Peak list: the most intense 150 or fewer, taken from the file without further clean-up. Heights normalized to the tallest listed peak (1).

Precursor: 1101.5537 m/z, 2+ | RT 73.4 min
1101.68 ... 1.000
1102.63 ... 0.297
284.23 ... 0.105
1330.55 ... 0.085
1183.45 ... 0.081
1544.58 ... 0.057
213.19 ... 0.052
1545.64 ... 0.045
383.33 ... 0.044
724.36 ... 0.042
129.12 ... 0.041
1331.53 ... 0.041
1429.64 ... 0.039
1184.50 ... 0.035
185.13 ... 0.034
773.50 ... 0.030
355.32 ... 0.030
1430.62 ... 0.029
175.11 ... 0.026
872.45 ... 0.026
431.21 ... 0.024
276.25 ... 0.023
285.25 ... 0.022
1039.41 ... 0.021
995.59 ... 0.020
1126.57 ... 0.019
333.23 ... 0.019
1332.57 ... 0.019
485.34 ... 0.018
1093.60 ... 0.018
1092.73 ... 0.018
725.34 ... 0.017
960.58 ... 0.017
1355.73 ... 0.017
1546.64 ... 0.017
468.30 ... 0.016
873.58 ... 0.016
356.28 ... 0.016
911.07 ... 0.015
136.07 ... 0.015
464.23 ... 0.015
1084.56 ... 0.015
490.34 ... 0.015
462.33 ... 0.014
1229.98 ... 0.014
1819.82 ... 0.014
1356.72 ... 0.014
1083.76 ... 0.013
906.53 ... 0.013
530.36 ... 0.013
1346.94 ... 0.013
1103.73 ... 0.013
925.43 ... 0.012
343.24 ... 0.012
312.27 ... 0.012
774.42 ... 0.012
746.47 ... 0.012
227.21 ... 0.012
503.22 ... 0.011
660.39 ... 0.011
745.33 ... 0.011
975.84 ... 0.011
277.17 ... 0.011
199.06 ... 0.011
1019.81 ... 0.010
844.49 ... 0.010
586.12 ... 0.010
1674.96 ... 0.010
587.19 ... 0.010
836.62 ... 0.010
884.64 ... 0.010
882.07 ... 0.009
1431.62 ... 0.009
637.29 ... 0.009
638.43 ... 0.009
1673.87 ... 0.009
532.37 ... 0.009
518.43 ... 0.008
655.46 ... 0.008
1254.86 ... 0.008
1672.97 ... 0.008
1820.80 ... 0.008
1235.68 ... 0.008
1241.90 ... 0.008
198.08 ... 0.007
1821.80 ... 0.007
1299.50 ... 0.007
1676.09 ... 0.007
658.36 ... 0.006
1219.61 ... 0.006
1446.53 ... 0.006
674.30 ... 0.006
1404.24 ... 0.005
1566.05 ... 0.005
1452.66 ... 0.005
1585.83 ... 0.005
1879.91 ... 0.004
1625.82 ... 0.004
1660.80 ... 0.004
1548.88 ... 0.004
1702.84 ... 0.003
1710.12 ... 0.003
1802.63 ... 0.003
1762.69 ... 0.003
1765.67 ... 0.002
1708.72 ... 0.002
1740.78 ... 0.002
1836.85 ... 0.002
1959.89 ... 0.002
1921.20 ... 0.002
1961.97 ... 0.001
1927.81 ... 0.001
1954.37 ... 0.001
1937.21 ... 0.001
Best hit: VIAVFKDVFGSNSNPYMGTR
P(correct): 0.99
Theoretical neutral mass: 2201.0939 Da
Precursor mass error: -0.5 ppm
Cleavages seen: 16 of 19
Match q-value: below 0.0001
Taxon: Homo sapiens
Neutral mass: 2201.093 Da
Peak annotations: Y immonium = 136.07 | y1 = 175.11 | a2 = 185.13 | b2 = 213.19 | y2 = 276.25 | b3 = 284.23 | y3 = 333.23 | a4 = 355.32 | b4 = 383.33 | y4 = 464.23 | b5 = 530.36 | b6 = 658.36 | y6 = 724.36 | y6 iso1 = 725.34 | b7 = 773.50 | b7 iso1 = 774.42 | a8 = 844.49 | b8 = 872.45 | b8 iso1 = 873.58 | y8 = 925.43 | y18 2+ = 995.59 | y9 = 1039.41 | p-H2O 2+ = 1092.73 | y10 = 1126.57 | y11 = 1183.45 | y11 iso1 = 1184.50 | y12 = 1330.55 | y12 iso1 = 1331.53 | y13 = 1429.64 | y13 iso1 = 1430.62 | y14 = 1544.58 | y14 iso1 = 1545.64 | y15 = 1672.97 | y15 iso1 = 1673.87 | y16 = 1819.82 | y16 iso1 = 1820.80

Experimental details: Biological source: Homo sapiens. Proteins were subjected to digestion with trypsin. Setup: Orbitrap Fusion, HCD. Low-resolution MS/MS; allow 0.5 m/z on fragment masses.